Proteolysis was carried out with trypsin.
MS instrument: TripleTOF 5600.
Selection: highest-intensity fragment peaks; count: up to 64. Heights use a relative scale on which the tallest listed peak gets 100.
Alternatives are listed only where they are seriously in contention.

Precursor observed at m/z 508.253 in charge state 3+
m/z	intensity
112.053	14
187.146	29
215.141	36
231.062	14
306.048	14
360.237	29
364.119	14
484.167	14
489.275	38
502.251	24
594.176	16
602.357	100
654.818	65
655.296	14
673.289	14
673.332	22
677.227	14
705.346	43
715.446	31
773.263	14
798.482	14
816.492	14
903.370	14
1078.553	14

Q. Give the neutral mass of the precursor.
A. Computed: 1521.737 Da. Method: (m/z − 1.00728) × 3.

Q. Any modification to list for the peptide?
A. Yes. On the peptide: oxidation on M6.

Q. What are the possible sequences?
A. LTDDDM[Oxidation]TIIEGKR [firm]

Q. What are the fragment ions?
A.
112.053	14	?
187.146	29	a2
215.141	36	b2
231.062	14	internal DD
306.048	14	?
360.237	29	y3
364.119	14	internal DM[Oxidation]T
484.167	14	?
489.275	38	y4
502.251	24	precursor-H2O^3+
594.176	16	?
602.357	100	y5
654.818	65	y11^2+
655.296	14	?
673.289	14	?
673.332	22	y12-CH4SO^2+
677.227	14	?
705.346	43	y12^2+
715.446	31	y6
773.263	14	?
798.482	14	y7-H2O
816.492	14	y7
903.370	14	b8-H2O
1078.553	14	y9

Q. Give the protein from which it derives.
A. UPF0337 protein YjbJ (yjbJ, P68207), residues 24 to 36.